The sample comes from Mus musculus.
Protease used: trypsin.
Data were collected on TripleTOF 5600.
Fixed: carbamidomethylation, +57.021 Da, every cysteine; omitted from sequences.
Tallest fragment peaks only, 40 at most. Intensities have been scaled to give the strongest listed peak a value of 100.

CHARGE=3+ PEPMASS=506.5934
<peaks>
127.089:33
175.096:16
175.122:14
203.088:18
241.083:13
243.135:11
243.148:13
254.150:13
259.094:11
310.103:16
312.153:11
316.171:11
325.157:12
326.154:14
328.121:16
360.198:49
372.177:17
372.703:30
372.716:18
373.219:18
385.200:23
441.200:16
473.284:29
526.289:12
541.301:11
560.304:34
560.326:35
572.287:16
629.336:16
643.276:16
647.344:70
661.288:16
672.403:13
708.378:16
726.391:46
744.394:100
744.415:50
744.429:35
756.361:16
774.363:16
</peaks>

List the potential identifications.
AMLEESLPSSLGQR
Confidence: near certain

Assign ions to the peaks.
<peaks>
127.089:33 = none
175.096:16 = none
175.122:14 = y1
203.088:18 = b2
241.083:13 = int EE-H2O
243.135:11 = int LE
243.148:13 = none
254.150:13 = none
259.094:11 = int EE
310.103:16 = none
312.153:11 = none
316.171:11 = b3
325.157:12 = none
326.154:14 = none
328.121:16 = none
360.198:49 = y3
372.177:17 = int LEE
372.703:30 = y7++
372.716:18 = none
373.219:18 = none
385.200:23 = none
441.200:16 = none
473.284:29 = y4
526.289:12 = none
541.301:11 = none
560.304:34 = none
560.326:35 = none
572.287:16 = none
629.336:16 = y6-H2O
643.276:16 = b6-H2O
647.344:70 = y6
661.288:16 = b6
672.403:13 = none
708.378:16 = none
726.391:46 = y7-H2O
744.394:100 = y7
744.415:50 = none
744.429:35 = none
756.361:16 = b7-H2O
774.363:16 = b7
</peaks>

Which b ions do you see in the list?
b2, b3, b6 and b7.

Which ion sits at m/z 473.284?
The signal at m/z 473.284 corresponds to y4, namely the last 4 residues (LGQR), charge 1+.